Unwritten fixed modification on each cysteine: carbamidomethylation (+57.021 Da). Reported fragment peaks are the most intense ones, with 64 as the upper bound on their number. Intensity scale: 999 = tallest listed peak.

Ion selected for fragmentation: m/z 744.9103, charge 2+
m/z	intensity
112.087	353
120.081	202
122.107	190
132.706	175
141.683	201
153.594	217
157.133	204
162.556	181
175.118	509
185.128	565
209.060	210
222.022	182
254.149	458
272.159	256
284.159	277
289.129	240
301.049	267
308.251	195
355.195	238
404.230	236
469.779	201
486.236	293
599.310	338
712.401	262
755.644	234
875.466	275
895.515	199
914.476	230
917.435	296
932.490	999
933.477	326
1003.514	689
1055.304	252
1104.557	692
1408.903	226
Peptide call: IASLTAGYLISSHR
Confidence: 0.99
Modified residues: none; Chemical formula: C66H109N19O20; Monoisotopic mass: 1487.8096 Da; Share of listed intensity explained: 53%; Backbone bonds with an ion: 9 of 13; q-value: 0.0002; From protein: Nicotinate-nucleotide--dimethylbenzimidazole phosphoribosyltransferase (cobT, A0A0K2GBR3); Species: Nitrospira moscoviensis
Fragment ions: y1 at 175.118 | y4 at 486.236 | y6 at 712.401 | y7 at 875.466 | y8 at 932.490 | y9 at 1003.514 | y10 at 1104.557 | b2 at 185.128 | b3 at 272.159 | y8-H2O at 914.476 | b3-H2O at 254.149 | a2 at 157.133 | imm(R-NH3) at 112.087

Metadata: The specimen is from Nitrospira moscoviensis. Digestion: trypsin. The mass spectrometer used for acquisition was Q Exactive.